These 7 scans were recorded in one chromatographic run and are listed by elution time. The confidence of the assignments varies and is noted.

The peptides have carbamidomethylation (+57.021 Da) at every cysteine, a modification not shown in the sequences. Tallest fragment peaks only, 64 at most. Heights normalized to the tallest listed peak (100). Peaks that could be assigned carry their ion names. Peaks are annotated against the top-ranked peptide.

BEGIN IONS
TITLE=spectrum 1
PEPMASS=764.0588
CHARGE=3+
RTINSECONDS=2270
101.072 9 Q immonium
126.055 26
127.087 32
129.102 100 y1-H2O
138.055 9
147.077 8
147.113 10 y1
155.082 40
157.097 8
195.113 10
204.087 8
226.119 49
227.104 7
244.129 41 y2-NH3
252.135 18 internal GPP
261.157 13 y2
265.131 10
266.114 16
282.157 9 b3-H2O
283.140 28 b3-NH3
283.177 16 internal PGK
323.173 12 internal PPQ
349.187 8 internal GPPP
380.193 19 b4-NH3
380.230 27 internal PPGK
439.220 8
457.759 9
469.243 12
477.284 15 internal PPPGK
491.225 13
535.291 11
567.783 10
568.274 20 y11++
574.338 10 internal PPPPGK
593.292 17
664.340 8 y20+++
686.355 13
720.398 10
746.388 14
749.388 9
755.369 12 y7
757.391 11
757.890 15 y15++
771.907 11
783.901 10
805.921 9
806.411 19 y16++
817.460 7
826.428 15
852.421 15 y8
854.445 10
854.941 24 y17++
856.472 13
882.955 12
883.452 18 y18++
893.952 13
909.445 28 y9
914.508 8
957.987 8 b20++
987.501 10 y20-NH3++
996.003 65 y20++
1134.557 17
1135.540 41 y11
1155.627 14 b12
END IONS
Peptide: GNKPQGPPPPGKPQ(+0.98)GPPPQGDNK
Match confidence: very strong, 98%
Lower-ranked matches: none
Calculated monoisotopic mass: 2289.1502 Da; Mass error: +1.9 ppm; Backbone bonds with an ion: 12 of 22; Protein: Basic salivary proline-rich protein 2 (PRB2, P02812)

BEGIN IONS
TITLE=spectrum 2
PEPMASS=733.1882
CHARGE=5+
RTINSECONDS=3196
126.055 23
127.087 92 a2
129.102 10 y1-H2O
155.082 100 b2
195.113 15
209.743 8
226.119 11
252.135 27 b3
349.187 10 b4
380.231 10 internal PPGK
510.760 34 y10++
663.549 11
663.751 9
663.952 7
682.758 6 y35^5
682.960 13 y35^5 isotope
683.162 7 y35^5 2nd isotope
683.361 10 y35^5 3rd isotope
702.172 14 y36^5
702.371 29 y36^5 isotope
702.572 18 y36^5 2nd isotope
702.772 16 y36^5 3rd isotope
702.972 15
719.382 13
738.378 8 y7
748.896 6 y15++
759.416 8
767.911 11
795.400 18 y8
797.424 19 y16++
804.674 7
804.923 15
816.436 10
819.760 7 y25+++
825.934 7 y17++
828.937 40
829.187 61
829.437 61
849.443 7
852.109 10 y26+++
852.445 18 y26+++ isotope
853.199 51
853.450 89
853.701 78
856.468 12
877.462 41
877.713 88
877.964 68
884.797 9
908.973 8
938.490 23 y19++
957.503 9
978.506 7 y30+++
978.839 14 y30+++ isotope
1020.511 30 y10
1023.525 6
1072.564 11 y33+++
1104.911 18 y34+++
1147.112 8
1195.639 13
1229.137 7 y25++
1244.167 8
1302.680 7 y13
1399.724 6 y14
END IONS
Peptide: GPPPPPGKPQGPPPQGGNKPQGPPPPGKPQGPPPQGDK selected as M+1
Match confidence: strong, 85%
Lower-ranked matches: anything else (very weak, 15%)
Calculated monoisotopic mass: 3659.8961 Da; Backbone bonds with an ion: 16 of 37

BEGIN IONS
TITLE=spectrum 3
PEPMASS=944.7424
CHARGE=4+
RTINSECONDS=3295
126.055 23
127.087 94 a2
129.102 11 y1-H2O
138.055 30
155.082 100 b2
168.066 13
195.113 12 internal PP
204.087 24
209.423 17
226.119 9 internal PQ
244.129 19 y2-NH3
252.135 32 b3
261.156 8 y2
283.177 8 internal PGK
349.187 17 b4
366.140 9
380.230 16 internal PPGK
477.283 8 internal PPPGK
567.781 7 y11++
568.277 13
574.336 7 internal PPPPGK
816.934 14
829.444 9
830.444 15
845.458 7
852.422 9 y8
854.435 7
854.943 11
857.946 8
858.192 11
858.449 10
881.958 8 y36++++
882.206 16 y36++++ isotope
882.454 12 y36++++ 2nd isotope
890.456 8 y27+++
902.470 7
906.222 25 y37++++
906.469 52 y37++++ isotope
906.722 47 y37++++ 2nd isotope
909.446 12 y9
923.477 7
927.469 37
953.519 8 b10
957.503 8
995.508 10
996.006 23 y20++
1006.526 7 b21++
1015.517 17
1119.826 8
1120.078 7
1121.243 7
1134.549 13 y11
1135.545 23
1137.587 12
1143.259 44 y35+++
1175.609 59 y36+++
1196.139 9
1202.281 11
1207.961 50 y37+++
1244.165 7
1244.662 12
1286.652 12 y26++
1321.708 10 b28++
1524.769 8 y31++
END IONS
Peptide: GPPPPPGKPQGPPPQGGNKPQ(+0.98)GPPPPGKPQGPPPQGDNK
Match confidence: weak, 40%
Lower-ranked matches: GPPPPPGKPQGPPPQGGNKPQGPPPPGKPQ(+0.98)GPPPQGDNK (very weak, 30%); GPPPPPGKPQGPPPQGGN(+0.98)KPQGPPPPGKPQGPPPQGDNK (very weak, 10%); GPPPPPGKPQGPPPQ(+0.98)GGNKPQGPPPPGKPQGPPPQGDNK (very weak, 5%)
Same sequence; the site is what is uncertain.
Protein: Basic salivary proline-rich protein 2 (PRB2, P02812)

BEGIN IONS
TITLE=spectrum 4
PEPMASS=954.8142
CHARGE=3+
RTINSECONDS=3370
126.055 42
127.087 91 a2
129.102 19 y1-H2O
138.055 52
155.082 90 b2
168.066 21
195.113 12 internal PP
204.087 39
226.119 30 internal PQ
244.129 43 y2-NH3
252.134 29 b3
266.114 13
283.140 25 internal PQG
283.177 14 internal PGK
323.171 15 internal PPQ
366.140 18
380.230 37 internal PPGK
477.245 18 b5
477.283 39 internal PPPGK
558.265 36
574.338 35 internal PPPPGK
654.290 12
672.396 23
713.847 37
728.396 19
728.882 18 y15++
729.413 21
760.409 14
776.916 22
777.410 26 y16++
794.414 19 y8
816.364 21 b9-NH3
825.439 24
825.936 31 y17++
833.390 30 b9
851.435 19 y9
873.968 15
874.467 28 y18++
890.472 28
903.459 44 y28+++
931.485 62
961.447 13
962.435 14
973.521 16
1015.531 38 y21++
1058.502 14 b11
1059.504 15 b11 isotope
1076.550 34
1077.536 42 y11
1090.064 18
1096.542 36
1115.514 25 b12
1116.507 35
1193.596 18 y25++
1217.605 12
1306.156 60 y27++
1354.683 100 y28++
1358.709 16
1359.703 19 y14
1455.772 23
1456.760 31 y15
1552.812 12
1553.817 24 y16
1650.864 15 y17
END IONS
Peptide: GPPPQGGNQPQGPPPPPGKPQ(+0.98)GPPPQGGNK
Match confidence: strong, 90%
Lower-ranked matches: none
Calculated monoisotopic mass: 2861.4209 Da; Mass error: -0.0 ppm; Backbone bonds with an ion: 13 of 29

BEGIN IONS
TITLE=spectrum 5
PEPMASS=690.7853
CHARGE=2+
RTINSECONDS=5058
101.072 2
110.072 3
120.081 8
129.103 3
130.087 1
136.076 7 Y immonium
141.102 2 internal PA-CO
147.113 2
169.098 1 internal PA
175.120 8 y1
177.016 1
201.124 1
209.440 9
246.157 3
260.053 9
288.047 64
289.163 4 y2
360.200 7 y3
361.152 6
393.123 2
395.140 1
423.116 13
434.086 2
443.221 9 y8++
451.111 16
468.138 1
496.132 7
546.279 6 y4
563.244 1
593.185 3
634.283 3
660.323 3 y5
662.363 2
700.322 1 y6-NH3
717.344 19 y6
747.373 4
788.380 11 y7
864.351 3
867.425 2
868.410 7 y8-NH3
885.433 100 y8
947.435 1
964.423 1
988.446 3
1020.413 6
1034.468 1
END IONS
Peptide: (+43.01)-Q(+0.98)YCPAGNWANR
Match confidence: moderate, 75%
Lower-ranked matches: (+43.01)-QYCPAGNWANR selected as M+1 (very weak, 15%)
The 1 Da shift has two readings: isotope or deamidation.
Protein: Cysteine-rich secretory protein 3 (CRISP3, P54108)

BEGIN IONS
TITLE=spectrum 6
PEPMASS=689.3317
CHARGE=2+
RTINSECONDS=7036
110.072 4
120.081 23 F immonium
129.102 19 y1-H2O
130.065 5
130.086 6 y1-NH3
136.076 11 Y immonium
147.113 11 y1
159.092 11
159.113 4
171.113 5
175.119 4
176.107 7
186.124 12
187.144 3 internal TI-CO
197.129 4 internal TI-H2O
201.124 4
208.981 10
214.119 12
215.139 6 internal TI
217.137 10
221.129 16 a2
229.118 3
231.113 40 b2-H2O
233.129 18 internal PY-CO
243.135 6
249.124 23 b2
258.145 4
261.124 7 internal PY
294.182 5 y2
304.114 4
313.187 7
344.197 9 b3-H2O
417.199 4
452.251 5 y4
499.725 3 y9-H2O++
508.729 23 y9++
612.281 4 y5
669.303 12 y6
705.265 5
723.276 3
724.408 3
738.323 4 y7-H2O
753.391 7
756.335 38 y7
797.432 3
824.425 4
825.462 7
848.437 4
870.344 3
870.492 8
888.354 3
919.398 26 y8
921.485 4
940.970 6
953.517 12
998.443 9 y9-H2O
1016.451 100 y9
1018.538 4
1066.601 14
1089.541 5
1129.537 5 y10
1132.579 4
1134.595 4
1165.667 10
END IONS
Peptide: FTIPYSGCGTFK
Match confidence: very strong, 99%
Lower-ranked matches: none
Calculated monoisotopic mass: 1376.6435 Da; Mass error: +3.9 ppm; Backbone bonds with an ion: 9 of 11; Protein: Scavenger receptor cysteine-rich domain-containing protein DMBT1 (DMBT1, Q9UGM3)

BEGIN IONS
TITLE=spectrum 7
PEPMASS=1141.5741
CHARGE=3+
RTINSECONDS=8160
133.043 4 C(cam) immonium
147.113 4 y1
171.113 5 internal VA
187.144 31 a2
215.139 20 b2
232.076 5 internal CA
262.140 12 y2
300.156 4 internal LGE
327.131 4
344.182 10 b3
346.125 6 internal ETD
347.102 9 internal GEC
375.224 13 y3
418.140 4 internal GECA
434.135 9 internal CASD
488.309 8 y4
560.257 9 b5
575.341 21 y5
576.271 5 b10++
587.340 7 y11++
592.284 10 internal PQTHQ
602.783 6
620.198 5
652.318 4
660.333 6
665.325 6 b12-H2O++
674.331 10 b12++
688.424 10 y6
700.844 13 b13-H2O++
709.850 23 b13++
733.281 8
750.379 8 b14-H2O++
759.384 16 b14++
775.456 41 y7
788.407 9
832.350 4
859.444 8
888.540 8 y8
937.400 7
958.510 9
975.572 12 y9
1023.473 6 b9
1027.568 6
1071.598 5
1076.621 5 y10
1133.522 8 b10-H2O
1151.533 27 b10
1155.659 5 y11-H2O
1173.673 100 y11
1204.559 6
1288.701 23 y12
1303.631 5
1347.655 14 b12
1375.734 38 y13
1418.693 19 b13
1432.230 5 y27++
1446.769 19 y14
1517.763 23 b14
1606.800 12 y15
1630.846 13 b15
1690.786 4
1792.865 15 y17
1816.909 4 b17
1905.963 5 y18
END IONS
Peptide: TIETDPQTHQPVAVLGECASDPTSISLSLLDK
Match confidence: very strong, 99%
Lower-ranked matches: none
Calculated monoisotopic mass: 3421.6923 Da; Mass error: +2.4 ppm; Backbone bonds with an ion: 24 of 31; Protein: BPI fold-containing family A member 2 (BPIFA2, Q96DR5)

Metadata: The sample derives from Homo sapiens. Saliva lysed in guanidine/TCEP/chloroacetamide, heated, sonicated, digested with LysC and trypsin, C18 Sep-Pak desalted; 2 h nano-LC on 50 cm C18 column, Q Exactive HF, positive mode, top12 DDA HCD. Sample details: material: stimulated saliva; extract: LysC and trypsin digest; method: nano-LC C18 reversed phase, Q Exactive HF, top12 DDA HCD. The technique used to fragment the peptides was HCD.